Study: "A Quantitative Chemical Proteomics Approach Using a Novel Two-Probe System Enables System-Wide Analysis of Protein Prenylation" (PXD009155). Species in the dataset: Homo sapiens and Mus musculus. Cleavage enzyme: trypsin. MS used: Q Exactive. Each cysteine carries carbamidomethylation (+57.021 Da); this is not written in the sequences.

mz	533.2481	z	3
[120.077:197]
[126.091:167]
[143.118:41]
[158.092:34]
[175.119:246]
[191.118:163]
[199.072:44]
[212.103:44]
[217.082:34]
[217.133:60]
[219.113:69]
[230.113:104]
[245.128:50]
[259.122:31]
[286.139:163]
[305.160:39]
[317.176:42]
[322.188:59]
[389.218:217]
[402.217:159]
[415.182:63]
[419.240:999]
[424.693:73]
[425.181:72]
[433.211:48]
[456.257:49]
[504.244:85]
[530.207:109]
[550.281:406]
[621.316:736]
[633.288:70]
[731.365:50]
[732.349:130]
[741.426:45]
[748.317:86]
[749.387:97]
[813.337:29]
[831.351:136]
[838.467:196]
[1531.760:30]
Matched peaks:
y1+	175.119
y2+	322.188
y3+	419.240
y4+	550.281
y5+	621.316
b2+	219.113
b3+	389.218
b4+	504.244
b5+	633.288
b6+	748.317
b7++	425.181
y1-NH3+	158.092
y2-NH3+	305.160
y3-NH3+	402.217
y6-NH3+	732.349
b7-H2O+	831.351
a2+	191.118
int DT-H2O	199.072
int TQ-H2O	212.103
int DT	217.082
int PF-CO	217.133
int TQ	230.113
int PF	245.128
int K[+42.0106]D	286.139
int K[+42.0106]DE	415.182
int FK[+42.0106]D	433.211
int K[+42.0106]DED	530.207
Imm-K(ac)-NH3	126.091
Imm-K(ac)	143.118
Likeliest peptide: AFK[+42.0106]DEDTQAMPFR, 0.85; alternatively another sequence or form, 0.15
Theoretical neutral mass: 1596.7242 Da
Precursor mass error: -1.1 ppm
Explained intensity: 85%
Bonds covered: 11 of 12
Protein: Ovalbumin (SERPINB14, P01012)
Residues: 188-200
Precursor neutral mass: 1596.722 Da
Order not shown by the fragments: A1-F2